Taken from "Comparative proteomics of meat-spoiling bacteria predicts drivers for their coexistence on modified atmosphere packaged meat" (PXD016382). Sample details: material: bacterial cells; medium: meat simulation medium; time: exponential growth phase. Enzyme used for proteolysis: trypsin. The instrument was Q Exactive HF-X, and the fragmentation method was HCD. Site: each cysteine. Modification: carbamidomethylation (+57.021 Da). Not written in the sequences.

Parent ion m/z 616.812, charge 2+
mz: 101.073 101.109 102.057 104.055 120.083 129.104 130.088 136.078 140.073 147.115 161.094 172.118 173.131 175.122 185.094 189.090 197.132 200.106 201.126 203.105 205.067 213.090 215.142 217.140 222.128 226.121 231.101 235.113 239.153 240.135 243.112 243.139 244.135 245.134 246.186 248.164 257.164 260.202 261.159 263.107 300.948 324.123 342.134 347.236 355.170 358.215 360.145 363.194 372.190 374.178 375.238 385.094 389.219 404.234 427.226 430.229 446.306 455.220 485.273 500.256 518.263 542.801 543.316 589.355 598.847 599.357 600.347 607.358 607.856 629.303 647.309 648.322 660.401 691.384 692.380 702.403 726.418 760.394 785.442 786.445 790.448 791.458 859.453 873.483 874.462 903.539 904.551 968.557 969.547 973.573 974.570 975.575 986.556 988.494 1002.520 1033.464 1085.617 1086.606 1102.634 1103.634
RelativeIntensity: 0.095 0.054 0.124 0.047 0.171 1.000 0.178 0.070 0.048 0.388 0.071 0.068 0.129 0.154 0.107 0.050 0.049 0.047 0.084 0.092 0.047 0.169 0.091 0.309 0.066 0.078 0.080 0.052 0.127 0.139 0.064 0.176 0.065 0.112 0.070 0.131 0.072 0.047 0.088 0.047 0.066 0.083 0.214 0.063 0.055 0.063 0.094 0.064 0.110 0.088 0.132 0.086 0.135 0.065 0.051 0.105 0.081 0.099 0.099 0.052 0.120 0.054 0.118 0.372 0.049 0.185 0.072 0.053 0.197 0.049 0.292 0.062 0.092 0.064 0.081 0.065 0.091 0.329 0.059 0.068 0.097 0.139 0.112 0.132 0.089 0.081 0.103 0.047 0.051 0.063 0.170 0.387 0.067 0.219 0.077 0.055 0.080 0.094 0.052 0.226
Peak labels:
m/z 147.115: y_1
m/z 261.159: y_2
m/z 389.219: y_3
m/z 518.263: y_4
m/z 647.309: y_5
m/z 760.394: y_6
m/z 873.483: y_7
m/z 1002.520: y_8
m/z 231.101: b_2
m/z 360.145: b_3
m/z 129.104: y_1-18
m/z 130.088: y_1-17
m/z 244.135: y_2-17
m/z 372.190: y_3-17
m/z 500.256: y_4-18
m/z 629.303: y_5-18
m/z 213.090: b_2-18
m/z 342.134: b_3-18
m/z 455.220: b_4-18
m/z 102.057: a_1
m/z 203.105: a_2
m/z 101.073: imm(Q)
m/z 101.109: imm(K)
Peptide call: ETELLEEQNK (confidence 99%)
Modifications: none
Monoisotopic mass: 1231.5932 Da
Intensity explained: 35%
Cleavages seen: 8 of 9
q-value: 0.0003
From protein: Nuclease SbcCD subunit C (RAK27_05725, A0AAW9JS82)
Taxon: Carnobacterium maltaromaticum
Precursor neutral mass: 1231.609 Da